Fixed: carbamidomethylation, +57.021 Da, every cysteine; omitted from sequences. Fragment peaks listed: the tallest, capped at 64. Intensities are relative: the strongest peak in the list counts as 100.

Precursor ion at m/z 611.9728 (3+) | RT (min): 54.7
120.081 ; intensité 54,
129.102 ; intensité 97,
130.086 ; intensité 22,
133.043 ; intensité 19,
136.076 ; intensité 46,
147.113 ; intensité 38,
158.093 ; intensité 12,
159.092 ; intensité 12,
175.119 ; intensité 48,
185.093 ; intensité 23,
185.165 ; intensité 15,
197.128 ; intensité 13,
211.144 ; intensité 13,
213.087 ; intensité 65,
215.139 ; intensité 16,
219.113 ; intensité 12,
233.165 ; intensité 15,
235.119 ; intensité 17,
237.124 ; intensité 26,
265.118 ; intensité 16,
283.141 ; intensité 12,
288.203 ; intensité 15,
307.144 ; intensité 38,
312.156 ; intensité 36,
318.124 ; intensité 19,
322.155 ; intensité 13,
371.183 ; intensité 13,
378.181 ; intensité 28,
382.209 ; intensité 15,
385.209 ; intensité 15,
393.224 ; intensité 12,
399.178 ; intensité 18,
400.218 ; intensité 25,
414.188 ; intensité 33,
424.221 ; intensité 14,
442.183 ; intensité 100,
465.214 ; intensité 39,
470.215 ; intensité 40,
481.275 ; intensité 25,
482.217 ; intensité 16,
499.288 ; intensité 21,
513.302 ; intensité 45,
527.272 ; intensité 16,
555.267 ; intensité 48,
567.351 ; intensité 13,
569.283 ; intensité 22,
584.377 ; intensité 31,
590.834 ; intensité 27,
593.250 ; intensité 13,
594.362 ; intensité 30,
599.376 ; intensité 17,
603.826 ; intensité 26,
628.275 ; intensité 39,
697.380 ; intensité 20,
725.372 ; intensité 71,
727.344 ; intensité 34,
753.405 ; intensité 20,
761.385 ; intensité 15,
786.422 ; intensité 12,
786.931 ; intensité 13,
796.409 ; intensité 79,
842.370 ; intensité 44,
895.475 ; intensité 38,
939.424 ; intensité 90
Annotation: 147.113 y1; 307.144 y2; 378.181 y3; 465.214 y4; 628.275 y5; 727.344 y6; 842.370 y7; 939.424 y8; 470.215 y8++; 442.183 b4; 555.267 b5; 725.372 b7; 796.409 b8; 895.475 b9; 129.102 y1-H2O; 130.086 y1-NH3; 414.188 a4; 527.272 a5; 697.380 a7; 185.093 internal PD-CO; 197.128 internal VP; 213.087 internal PD; 312.156 internal VPD; 120.081 imm(F); 133.043 imm(C(cam)); 136.076 imm(Y)
Shortlist:
* (carb)-GFGHIGIAVPDVYSACK 99%
Elemental formula: C82H124N22O24S | Theoretical neutral mass: 1832.8880 Da | Precursor mass error: +4.7 ppm | Matched intensity: 62% | Bond coverage: 12 of 16 | Protein: Lactoylglutathione lyase (GLO1, Q04760) | Protein positions: 124-140 | Taxon: Homo sapiens | Residues whose order the peaks leave open: G1-H4, G6-I7

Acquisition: The material is from Homo sapiens. Experimental condition: clinical group: histologically normal; time: fetal; material: testis; extract: basic reversed-phase peptide fractionation; method: basic reversed-phase fractionation, LTQ Orbitrap Elite; fraction: 19. Enzyme used for proteolysis: trypsin. Fragmentation: HCD.